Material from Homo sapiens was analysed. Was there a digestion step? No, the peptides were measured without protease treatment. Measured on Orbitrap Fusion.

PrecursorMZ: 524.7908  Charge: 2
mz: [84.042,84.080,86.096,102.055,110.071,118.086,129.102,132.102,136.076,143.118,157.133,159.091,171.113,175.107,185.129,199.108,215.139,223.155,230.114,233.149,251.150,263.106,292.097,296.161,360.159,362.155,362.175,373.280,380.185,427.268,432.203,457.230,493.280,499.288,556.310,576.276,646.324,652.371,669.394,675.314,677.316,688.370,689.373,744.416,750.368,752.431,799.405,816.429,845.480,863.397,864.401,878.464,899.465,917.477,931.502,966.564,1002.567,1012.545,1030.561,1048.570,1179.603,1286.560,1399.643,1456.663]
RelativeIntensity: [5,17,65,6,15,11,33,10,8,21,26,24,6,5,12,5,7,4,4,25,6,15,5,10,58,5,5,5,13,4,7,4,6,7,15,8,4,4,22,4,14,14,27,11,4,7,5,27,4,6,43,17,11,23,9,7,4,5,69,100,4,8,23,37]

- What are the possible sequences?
  GLKQEIM(ox)TL (near certain)

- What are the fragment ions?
  * 84.080 = immonium K-17
* 86.096 = immonium L/I
* 102.055 = immonium E
* 132.102 = y(1)
* 143.118 = a(2)
* 171.113 = b(2)
* 215.139 = y(2)-18
* 233.149 = y(2)
* 362.175 = y(3)-18
* 380.185 = y(3)
* 427.268 = b(4)
* 499.288 = internal-LKQE
* 556.310 = b(5)
* 652.371 = b(6)-17
* 669.394 = b(6)
* 750.368 = y(6)
* 752.431 = b(7)-64
* 799.405 = b(7)-17
* 816.429 = b(7)
* 878.464 = y(7)
* 899.465 = b(8)-18
* 917.477 = b(8)
* 1048.570 = parent

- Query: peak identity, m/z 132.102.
  mz=132.102; ion=y(1); description=the last residue (L), charge 1+

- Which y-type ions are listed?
  y1, y2, y3, y6 and y7.

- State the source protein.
  Centromere protein F (CENPF, P49454), residues 1127 to 1135.